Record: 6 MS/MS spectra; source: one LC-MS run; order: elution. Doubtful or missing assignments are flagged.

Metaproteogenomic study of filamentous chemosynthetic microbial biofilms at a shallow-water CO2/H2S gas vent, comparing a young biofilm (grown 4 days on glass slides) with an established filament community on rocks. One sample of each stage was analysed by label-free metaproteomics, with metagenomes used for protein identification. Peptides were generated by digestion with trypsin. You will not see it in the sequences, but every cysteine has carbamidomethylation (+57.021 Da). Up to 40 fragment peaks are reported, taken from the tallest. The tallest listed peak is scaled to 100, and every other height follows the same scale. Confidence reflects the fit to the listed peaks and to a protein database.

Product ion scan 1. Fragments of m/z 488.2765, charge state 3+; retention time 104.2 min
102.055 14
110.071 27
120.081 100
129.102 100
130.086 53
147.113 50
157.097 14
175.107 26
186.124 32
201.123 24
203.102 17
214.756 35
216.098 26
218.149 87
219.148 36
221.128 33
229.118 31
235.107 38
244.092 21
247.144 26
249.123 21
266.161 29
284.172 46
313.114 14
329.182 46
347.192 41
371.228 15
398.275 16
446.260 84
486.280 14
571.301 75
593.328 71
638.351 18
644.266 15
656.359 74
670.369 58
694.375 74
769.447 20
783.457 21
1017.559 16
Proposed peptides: no confident match

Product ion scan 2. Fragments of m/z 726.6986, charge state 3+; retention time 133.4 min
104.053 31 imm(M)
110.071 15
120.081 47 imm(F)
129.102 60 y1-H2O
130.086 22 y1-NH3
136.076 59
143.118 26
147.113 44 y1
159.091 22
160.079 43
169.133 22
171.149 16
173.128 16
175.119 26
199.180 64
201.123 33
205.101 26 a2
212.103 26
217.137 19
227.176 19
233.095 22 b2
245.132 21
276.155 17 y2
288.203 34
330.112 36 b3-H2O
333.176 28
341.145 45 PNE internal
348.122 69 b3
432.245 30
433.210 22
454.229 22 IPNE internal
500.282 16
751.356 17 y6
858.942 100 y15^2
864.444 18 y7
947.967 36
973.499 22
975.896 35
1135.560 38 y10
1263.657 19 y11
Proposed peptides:
* MTDIPNELKGDVIEQAFEK as its M+1 isotope (99%)
Modified residues: none
Bond coverage: 9 of 18
Stretches of unproven order: M1-T2, P5-L8, G10-V12, E14-F17

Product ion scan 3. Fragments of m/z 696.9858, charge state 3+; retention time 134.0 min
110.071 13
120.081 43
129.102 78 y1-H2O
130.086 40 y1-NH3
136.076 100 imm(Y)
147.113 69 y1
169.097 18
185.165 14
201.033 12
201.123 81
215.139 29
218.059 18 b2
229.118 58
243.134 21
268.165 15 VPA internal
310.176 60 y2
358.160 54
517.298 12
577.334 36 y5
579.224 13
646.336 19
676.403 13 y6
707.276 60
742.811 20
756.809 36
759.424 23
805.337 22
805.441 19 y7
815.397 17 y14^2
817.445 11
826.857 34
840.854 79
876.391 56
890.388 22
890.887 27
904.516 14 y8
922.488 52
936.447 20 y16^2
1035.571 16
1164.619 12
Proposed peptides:
* GCNQSEVVCLVEVPAVYK and a calcium ion in place of two protons (+37.947 Da), position not fixed by the fragments (40%)

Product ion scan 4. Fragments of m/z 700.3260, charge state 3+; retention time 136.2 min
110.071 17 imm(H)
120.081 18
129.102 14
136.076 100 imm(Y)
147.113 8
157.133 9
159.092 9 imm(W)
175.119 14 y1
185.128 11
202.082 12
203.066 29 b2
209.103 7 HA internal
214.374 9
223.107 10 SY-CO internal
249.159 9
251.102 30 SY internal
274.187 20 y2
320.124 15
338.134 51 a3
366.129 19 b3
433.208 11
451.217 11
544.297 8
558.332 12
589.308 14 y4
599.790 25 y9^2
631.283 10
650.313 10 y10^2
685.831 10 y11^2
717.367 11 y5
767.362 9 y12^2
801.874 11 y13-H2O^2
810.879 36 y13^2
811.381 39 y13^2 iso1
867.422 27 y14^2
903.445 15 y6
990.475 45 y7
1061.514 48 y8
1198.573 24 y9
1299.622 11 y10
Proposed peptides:
* SN[Deamidated]YISYATHASWQWEVR (98%)
Modified residues: deamidation on N2
Bond coverage: 14 of 16
Stretches of unproven order: S1-N2, W14-E15

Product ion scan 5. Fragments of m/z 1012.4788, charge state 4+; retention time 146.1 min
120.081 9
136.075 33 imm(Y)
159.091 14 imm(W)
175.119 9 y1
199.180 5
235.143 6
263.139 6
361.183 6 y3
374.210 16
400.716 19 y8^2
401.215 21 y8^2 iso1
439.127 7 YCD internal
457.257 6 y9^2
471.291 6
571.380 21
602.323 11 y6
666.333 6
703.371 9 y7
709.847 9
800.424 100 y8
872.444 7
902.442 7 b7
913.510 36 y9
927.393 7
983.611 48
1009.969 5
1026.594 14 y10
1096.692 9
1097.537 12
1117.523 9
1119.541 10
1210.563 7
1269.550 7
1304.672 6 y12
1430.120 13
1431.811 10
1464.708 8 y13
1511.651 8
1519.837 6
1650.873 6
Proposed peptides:
* REDKIEMSLN[Deamidated]LSPTWSETNWYCDYILPTGLAGER as its M+1 isotope (45%)
* REDKIEMSLNLSPTWSETN[Deamidated]WYCDYILPTGLAGER as its M+1 isotope (40%)

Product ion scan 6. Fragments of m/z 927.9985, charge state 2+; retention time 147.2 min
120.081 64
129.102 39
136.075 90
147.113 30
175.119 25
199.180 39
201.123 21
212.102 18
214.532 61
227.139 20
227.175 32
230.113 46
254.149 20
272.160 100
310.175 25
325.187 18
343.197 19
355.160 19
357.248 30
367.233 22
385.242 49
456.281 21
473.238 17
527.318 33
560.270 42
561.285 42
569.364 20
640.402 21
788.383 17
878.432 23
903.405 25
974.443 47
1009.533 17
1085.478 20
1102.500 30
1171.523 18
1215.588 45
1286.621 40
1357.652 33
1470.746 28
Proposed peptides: none found